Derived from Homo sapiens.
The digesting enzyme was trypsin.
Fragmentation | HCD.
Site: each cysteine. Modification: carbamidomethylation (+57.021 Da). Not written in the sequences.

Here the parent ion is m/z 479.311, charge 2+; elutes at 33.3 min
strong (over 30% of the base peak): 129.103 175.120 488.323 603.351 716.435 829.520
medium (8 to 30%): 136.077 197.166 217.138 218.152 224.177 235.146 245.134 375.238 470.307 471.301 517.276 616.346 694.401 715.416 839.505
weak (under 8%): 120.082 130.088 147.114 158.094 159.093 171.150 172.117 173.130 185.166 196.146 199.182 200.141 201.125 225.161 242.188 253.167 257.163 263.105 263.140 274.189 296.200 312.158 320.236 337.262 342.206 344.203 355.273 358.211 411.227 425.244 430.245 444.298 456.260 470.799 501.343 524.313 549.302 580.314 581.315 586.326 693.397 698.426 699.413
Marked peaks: 175.120 [y1+] | 274.189 [y2+] | 375.238 [y3+] | 488.323 [y4+] | 603.351 [y5+] | 716.435 [y6+] | 829.520 [y7+] | 242.188 [b2+] | 355.273 [b3+] | 158.094 [y1-NH3+] | 257.163 [y2-NH3+] | 358.211 [y3-NH3+] | 471.301 [y4-NH3+] | 586.326 [y5-NH3+] | 698.426 [y6-H2O+] | 699.413 [y6-NH3+] | 224.177 [b2-H2O+] | 225.161 [b2-NH3+] | 337.262 [b3-H2O+] | 470.307 [parent-H2O++] | 470.799 [parent-NH3++] | 173.130 [internal-TV-CO] | 201.125 [internal-TV] | 342.206 [internal-LLN[+0.9840]]
Top hit: KLLN[+0.9840]LTVR (very high, 99%)
PTMs: deamidation on N4; Formula: C43H80N12O12; Calculated mass: 956.6019 Da; Bond coverage: 7 of 7; From protein: Olfactomedin-4 (OLFM4, Q6UX06); Protein positions: 133-140; Observed mass: 956.607 Da